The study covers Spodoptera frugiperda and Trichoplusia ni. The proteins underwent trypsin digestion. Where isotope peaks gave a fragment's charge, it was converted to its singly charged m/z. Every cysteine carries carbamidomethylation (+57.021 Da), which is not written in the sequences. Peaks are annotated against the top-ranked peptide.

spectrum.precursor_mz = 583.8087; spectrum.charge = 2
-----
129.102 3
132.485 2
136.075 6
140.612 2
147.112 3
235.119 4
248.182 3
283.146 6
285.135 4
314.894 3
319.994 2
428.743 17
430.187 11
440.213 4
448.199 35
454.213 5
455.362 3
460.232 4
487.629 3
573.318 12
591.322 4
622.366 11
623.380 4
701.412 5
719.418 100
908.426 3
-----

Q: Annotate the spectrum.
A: 147.112: y1 +K, 622.366: y5, 719.418: y6 +P, 428.743: y7++ +H, 448.199: b3 +YFH, 454.213: b7++, 129.102: y1-H2O, 430.187: b3-H2O, 283.146: a2, 235.119: int. HP, 285.135: int. FH, 460.232: int. HPPQ, 136.075: immonium Y

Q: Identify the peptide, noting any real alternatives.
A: YFHPPQHLK (confidence 0.99)

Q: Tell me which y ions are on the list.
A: y1, y5, y6 and y7.

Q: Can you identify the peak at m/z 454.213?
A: What appears at m/z 454.213 is b7++, namely the first 7 residues (YFHPPQH), charge 2+.

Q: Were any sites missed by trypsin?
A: It has none.